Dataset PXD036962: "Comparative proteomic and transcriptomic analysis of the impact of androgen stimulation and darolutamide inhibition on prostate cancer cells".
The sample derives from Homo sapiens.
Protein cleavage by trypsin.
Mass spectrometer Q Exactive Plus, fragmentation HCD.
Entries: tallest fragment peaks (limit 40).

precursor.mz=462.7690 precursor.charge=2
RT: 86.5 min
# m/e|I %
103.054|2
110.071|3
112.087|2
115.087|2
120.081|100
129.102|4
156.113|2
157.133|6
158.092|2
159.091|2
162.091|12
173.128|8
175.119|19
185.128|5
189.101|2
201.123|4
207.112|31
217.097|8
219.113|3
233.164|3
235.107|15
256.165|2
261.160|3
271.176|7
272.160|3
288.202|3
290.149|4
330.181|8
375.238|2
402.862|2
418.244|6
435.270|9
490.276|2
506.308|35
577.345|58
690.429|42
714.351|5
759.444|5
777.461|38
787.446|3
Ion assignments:
112.087  immonium R-NH3
120.081  immonium F
157.133  LA-CO internal
158.092  y1-NH3
173.128  SL-CO internal
175.119  y1
185.128  LA internal
201.123  SL internal
207.112  a2
217.097  b2-H2O
219.113  AF internal
233.164  FL-CO internal
235.107  b2
256.165  LAA internal
261.160  FL internal
271.176  y2-NH3
272.160  SLA internal
288.202  y2
290.149  AAF internal
330.181  b3-H2O
418.244  y3-NH3
435.270  y3
506.308  y4
577.345  y5
690.429  y6
759.444  y7-H2O
777.461  y7
Peptide call: FSLAAFLR
Certainty: firm, 99%
Alternatives: nothing close
Calculated mass: 923.5229 Da | Error: +0.6 ppm | Protein match: Cytoplasmic dynein 2 heavy chain 1 (DYNC2H1, Q8NCM8) | Location: 3518-3525 | Organism: Homo sapiens